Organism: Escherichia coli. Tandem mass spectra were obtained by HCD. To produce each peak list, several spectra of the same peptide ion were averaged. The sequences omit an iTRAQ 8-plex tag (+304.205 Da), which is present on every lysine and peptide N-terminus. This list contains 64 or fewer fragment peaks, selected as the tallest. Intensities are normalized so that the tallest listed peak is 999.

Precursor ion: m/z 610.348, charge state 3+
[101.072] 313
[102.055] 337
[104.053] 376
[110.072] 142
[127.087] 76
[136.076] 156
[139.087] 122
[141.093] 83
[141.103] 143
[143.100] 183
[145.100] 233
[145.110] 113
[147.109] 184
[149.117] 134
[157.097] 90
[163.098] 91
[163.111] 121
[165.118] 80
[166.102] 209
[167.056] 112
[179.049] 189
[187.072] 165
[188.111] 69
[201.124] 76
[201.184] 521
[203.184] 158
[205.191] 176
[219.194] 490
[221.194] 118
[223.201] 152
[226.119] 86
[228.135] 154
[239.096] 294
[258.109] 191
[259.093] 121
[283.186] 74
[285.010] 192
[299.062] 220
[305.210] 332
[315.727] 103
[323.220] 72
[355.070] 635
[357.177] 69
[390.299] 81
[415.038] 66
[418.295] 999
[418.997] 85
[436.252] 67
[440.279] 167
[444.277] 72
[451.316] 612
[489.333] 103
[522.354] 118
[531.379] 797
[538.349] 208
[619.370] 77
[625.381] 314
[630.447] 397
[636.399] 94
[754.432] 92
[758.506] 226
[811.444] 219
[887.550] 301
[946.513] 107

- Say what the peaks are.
  451.32 → y1 +K
538.35 → y2 +S
625.38 → y3 +S
811.44 → y5 +GE
418.30 → b1 +I
531.38 → b2 +I
630.45 → b3 +V
758.51 → b4 +Q
887.55 → b5 +E
390.30 → a1
357.18 → int. VQE
101.07 → Imm-Q
102.06 → Imm-E
104.05 → Imm-M
305.21 → whole tag

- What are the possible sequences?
  IIVQEMGESSK
Chance of being right: 0.99